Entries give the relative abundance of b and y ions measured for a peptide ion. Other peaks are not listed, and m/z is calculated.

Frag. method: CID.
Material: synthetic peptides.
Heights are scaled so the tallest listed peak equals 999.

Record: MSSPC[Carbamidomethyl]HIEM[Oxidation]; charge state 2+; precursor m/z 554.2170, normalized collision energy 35
166.053	164 (y1)
219.080	200 (b2)
295.096	127 (y2)
306.112	109 (b3)
401.665	309 (y6²⁺)
408.180	73 (y3)
445.181	890 (y7²⁺)
471.694	73 (b8²⁺)
488.697	200 (y8²⁺)
545.239	527 (y4)
700.254	73 (b6)
705.269	54 (y5)
802.322	999 (y6)
813.338	218 (b7)
889.354	690 (y7)
942.381	545 (b8)
976.386	254 (y8)

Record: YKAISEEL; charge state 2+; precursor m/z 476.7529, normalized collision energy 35
261.145	420 (y2)
292.166	450 (b2)
346.684	70 (b6²⁺)
363.203	130 (b3)
390.187	110 (y3)
411.206	400 (b7²⁺)
563.319	150 (b5)
590.303	70 (y5)
661.340	529 (y6)
692.361	350 (b6)
789.435	40 (y7)
821.404	999 (b7)

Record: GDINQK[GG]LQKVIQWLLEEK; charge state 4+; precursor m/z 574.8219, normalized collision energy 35
259.645	40 (y4²⁺)
276.155	60 (y2)
286.140	20 (b3)
316.187	60 (y5²⁺)
385.693	40 (b6²⁺)
400.183	20 (b4)
405.198	90 (y3)
409.226	60 (y6²⁺)
442.235	110 (b7²⁺)
451.261	20 (b11³⁺)
473.256	30 (y7²⁺)
493.947	310 (b12³⁺)
506.265	20 (b8²⁺)
509.636	30 (y12³⁺)
518.282	999 (y4)
528.241	40 (b5)
529.798	20 (y8²⁺)
555.974	370 (b13³⁺)
579.332	20 (y9²⁺)
590.349	40 (y13³⁺)
593.669	270 (b14³⁺)
619.846	120 (b10²⁺)
631.366	310 (y5)
633.035	60 (y14³⁺)
643.379	20 (y10²⁺)
671.049	220 (y15³⁺)
674.377	20 (b16³⁺)
676.388	220 (b11²⁺)
707.409	200 (y11²⁺)
708.744	180 (y16³⁺)
740.418	370 (b12²⁺)
763.951	100 (y12²⁺)
770.379	40 (b6)
817.445	320 (y6)
833.457	519 (b13²⁺)
883.463	10 (b7)
889.999	80 (b14²⁺)
945.504	20 (y7)
946.541	30 (b15²⁺)
1011.522	20 (b8)

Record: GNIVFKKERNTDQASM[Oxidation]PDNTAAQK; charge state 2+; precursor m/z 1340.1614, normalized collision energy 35
417.246	10 (y4)
518.293	30 (y5)
531.293	20 (b5)
632.336	180 (y6)
787.482	10 (b7)
844.416	250 (y8)
844.939	60 (b15²⁺)
882.402	10 (y16²⁺)
916.525	50 (b8)
918.457	10 (b16²⁺)
966.983	20 (b17²⁺)
991.451	20 (y9)
1024.497	10 (b18²⁺)
1072.626	50 (b9)
1078.483	100 (y10)
1081.518	20 (b19²⁺)
1132.042	30 (b20²⁺)
1148.553	10 (y20²⁺)
1149.521	40 (y11)
1167.561	20 (b21²⁺)
1186.669	30 (b10)
1198.087	40 (y21²⁺)
1203.079	80 (b22²⁺)
1267.109	130 (b23²⁺)
1277.579	270 (y12)
1287.717	30 (b11)
1311.651	10 (y23²⁺)
1402.744	999 (b12)
1530.802	100 (b13)
1601.839	130 (b14)
1607.697	30 (y15)
1688.871	30 (b15)
1763.798	40 (y16)
1835.907	140 (b16)
1892.840	20 (y17)

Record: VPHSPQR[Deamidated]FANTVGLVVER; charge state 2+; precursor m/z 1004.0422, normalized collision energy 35
403.230	20 (y3)
421.219	30 (b4)
502.298	30 (y4)
615.382	10 (y5)
672.404	50 (y6)
771.472	10 (y7)
793.936	30 (y14²⁺)
837.452	40 (y15²⁺)
872.520	10 (y8)
905.982	999 (y16²⁺)
950.484	50 (b8)
954.508	50 (y17²⁺)
986.563	170 (y9)
1057.600	40 (y10)
1204.668	140 (y11)
1335.680	20 (b12)
1505.786	20 (b14)
1586.865	90 (y14)
1604.854	10 (b15)
1673.897	50 (y15)